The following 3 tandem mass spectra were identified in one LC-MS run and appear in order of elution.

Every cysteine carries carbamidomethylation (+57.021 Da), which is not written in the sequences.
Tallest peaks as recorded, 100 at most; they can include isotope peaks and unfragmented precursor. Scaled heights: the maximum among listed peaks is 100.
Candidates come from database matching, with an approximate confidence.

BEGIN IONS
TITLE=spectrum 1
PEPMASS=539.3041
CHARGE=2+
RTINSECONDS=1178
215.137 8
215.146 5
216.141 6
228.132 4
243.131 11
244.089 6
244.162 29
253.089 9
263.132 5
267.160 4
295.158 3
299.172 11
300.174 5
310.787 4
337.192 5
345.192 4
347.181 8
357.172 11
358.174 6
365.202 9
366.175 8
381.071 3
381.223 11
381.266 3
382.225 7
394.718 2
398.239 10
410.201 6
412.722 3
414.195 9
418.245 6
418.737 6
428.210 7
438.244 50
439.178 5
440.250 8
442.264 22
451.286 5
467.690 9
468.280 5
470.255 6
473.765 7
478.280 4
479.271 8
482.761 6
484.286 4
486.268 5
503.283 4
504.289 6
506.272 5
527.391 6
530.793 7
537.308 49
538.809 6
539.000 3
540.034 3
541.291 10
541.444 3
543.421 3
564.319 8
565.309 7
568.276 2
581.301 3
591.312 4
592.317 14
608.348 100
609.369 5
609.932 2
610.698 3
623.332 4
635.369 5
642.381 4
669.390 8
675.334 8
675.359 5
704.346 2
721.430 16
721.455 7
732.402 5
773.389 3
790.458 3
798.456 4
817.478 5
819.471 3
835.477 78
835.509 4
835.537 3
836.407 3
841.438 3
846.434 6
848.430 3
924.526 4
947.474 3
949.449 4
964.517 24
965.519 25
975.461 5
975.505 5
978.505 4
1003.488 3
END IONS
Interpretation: IENIAVGHPK
Estimated probability: 0.99
Lower-ranked matches: none
Annotation: y6 = 608.348; y8 = 835.477; y4 = 438.244; y5 = 537.308; y2 = 244.162; y9 13C = 965.519; y9 = 964.517; a4 = 442.264; y7 = 721.430; b3 = 357.172; b2 = 243.131; internal NIA = 299.172; y3 = 381.223; internal NIAV = 398.239; b5 = 541.291; a2 = 215.137; y9-18(2+) = 473.765; internal ENIA = 428.210; precursor-17(2+) = 530.793; y8(2+) = 418.245; b3 13C = 358.174; b4 = 470.255; y9(2+) = 482.761; internal EN = 244.089; internal NI = 228.132; b6-17 = 623.332; y6-17 = 591.312; y9-17 = 947.474

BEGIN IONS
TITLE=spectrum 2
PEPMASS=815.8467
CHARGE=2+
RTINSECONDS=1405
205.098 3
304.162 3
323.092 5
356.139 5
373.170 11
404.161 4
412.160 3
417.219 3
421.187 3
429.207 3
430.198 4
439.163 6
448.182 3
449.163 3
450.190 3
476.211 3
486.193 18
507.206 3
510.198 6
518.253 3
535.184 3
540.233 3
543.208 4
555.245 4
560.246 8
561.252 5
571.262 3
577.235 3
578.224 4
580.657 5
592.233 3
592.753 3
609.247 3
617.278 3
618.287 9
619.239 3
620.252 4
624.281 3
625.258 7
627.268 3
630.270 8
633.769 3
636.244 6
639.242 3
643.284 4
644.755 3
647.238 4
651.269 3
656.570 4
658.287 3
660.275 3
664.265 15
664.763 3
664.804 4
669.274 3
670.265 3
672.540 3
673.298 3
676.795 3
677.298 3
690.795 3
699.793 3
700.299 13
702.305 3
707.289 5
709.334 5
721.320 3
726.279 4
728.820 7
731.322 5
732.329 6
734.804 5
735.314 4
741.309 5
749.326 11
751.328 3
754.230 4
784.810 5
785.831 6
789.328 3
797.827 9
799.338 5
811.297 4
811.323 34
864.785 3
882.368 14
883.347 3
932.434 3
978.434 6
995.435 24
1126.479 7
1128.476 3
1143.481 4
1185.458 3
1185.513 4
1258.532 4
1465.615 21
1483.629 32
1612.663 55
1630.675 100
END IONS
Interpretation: MTNTGMLAGEHDPQE
Estimated probability: 0.99
Lower-ranked matches: none
Annotation: precursor = 1630.675; y7 = 811.323; b14 = 1483.629; y9 = 995.435; b14-18 = 1465.615; y8 = 882.368; b7 = 749.326; y3 = 373.170; y5 = 625.258; y10 = 1126.479; y9-17 = 978.434; b6 = 636.244; y3-17 = 356.139; y14-18(2+) = 741.309; b7-18 = 731.322; internal NTGM = 404.161; b12 = 1258.532; b11 = 1143.481; y13-18(2+) = 690.795; y13(2+) = 699.793; b4 = 448.182; b13-18(2+) = 669.274; y12-18(2+) = 633.769; a2 = 205.098

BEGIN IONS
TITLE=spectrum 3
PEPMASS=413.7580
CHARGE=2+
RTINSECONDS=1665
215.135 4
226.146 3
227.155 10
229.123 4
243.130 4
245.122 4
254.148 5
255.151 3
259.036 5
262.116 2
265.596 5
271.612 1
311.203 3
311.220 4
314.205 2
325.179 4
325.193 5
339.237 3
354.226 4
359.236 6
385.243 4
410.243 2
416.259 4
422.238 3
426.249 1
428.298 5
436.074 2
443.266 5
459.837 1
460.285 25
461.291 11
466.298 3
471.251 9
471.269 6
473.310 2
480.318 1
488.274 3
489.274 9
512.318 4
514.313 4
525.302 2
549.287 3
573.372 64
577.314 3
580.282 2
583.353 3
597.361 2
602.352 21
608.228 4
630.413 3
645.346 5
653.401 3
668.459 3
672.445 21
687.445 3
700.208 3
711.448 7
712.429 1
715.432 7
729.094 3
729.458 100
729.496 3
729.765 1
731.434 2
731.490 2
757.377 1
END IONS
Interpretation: PGVITLAR
Estimated probability: 0.99
Lower-ranked matches: none
Annotation: y7 = 729.458; y5 = 573.372; y4 = 460.285; y6 = 672.445; y4 13C = 461.291; y7-18 = 711.448; y3 = 359.236; b3 = 254.148; y4-17 = 443.266; internal VIT = 314.205; y7-17 = 712.429

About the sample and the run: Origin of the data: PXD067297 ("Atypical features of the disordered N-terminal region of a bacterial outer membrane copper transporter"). Taxonomy: Caulobacter vibrioides NA1000. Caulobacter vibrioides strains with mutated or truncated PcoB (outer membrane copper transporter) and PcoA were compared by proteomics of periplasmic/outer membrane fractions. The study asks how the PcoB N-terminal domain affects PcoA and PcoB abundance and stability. The sample: strain: NA1000; medium: PYE. enzyme=trypsin. The measurements were made on timsTOF Pro.